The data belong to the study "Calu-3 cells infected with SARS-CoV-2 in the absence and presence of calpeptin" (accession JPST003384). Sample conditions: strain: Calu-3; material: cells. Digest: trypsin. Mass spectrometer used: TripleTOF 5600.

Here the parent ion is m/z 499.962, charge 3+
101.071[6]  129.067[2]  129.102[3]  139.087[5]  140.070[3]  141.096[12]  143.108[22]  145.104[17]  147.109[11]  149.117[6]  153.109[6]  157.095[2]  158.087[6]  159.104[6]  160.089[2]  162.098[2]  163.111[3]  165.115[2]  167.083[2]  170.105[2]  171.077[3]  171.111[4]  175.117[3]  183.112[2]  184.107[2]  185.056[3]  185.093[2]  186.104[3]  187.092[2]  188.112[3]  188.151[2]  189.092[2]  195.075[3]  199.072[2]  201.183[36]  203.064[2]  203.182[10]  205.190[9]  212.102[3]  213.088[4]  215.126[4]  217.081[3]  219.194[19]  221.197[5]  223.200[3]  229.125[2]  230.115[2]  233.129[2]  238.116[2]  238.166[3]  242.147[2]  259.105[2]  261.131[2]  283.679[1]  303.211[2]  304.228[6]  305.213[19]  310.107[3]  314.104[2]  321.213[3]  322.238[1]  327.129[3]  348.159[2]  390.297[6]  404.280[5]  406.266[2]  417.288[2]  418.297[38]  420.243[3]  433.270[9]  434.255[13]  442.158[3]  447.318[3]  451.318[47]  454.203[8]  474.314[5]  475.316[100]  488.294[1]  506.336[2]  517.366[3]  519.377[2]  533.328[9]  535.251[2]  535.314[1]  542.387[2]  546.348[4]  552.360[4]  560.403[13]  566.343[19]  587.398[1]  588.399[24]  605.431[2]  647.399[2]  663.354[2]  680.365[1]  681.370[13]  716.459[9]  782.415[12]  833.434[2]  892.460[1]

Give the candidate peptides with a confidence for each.
#1 [+304.2054]-LGIQTDDK[+304.2054] - very strong

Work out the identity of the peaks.
475.32,b2+
451.32,y1+
418.30,b1+
588.40,b3+
566.34,y2+
305.21,cleaved tag
681.37,y3+
560.40,a3+
782.42,y4+
716.46,b4+
101.07,imm. Q
390.30,a1+
171.11,internal-GI
217.08,internal-TD
212.10,internal-QT-H2O
447.32,a2+
230.12,internal-QT
663.35,y3-H2O+
199.07,internal-TD-H2O
283.68,y2++
892.46,y5-H2O+

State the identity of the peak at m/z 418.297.
That peak, m/z 418.297, is b1+: the first residue (L), charge 1+.